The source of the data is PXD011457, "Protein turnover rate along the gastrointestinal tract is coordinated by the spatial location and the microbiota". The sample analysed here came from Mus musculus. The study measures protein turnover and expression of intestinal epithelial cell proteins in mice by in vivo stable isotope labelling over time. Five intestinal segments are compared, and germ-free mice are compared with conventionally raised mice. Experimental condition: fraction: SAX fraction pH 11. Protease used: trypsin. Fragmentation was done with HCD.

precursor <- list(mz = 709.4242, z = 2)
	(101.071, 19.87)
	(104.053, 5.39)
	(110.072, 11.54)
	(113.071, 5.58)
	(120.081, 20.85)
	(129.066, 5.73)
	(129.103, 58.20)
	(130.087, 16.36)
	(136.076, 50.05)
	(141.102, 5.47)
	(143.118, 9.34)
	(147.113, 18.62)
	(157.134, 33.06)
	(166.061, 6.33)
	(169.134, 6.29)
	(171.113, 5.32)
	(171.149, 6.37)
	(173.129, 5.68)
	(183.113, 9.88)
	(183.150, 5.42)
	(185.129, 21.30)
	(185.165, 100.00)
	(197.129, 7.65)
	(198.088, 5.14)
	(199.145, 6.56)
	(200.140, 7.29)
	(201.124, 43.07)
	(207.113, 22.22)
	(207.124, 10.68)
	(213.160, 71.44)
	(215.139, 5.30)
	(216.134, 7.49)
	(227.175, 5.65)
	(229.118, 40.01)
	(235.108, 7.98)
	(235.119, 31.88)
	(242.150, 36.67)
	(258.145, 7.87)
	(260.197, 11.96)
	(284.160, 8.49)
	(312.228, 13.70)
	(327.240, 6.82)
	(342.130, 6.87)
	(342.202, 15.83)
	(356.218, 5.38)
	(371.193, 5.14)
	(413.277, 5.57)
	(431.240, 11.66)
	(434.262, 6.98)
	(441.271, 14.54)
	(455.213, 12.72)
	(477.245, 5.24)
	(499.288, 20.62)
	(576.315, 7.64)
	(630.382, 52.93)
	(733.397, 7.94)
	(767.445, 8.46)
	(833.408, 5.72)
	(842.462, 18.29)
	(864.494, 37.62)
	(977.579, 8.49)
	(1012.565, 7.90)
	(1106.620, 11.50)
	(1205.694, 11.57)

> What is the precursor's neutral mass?
The neutral mass is 1416.834 Da, from (m/z − 1.00728) × 2.

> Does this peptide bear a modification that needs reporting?
No modification to report.

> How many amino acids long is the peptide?
Residue count: 13.

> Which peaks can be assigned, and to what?
| m/z | ion |
|---|---|
| 110.072 | imm H |
| 185.165 | a2 |
| 213.160 | b2 |
| 260.197 | y2 |
| 284.160 | internal PVS |
| 312.228 | b3 |
| 342.202 | internal VEL |
| 371.193 | internal PVSS |
| 413.277 | a4 |
| 431.240 | internal PHPV |
| 434.262 | y4 |
| 441.271 | b4 |
| 477.245 | internal ELPH |
| 499.288 | internal PVSSK |
| 630.382 | y6 |
| 767.445 | y7 |
| 864.494 | y8 |
| 977.579 | y9 |
| 1106.620 | y10 |
| 1205.694 | y11 |

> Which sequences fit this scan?
LVVELPHPVSSKL, 0.99

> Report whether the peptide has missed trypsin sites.
1, after K12.

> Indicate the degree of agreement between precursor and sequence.
Using the theoretical m/z of 709.4243, one obtains an error of -0.1 ppm.

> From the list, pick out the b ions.
b2, b3 and b4.

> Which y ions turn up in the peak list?
y2, y4, y6, y7, y8, y9, y10 and y11.